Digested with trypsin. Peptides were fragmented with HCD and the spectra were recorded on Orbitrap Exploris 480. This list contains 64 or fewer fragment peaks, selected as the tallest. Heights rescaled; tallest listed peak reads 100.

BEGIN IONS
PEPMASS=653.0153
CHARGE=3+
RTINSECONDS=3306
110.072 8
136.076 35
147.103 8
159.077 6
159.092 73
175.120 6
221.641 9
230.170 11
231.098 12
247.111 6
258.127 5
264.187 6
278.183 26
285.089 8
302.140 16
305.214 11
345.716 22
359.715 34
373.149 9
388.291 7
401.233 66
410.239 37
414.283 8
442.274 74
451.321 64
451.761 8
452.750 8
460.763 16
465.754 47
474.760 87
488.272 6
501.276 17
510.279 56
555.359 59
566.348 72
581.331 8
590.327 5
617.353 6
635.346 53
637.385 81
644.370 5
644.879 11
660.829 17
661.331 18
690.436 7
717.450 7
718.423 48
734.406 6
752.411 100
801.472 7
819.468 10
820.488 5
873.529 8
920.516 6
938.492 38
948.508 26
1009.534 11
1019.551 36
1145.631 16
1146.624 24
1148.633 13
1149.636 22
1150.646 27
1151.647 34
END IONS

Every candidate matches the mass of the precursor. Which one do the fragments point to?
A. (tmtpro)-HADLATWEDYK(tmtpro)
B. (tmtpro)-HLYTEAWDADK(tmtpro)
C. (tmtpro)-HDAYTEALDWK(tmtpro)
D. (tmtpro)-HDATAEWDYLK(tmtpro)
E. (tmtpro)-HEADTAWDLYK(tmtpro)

(B)

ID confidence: 0.99
Annotation: 110.072 imm. H, 136.076 imm. Y, 159.092 imm. W, 221.641 b1++, 231.098 int(TE), 258.127 int(AW), 278.183 b2++, 302.140 int(TEA), 305.214 cleaved tag, 359.715 b3++, 373.149 int(AWD), 401.233 b4-H2O++, 410.239 b4++, 414.283 a1, 442.274 b1, 451.321 y1, 465.754 b5-H2O++, 474.760 b5++, 501.276 b6-H2O++, 510.279 b6++, 555.359 b2, 566.348 y2, 637.385 y3, 660.829 b8++, 661.331 b8++ isotope, 718.423 b3, 734.406 y4-H2O, 752.411 y4, 819.468 b4, 920.516 a5, 938.492 y5, 948.508 b5, 1009.534 y6, 1019.551 b6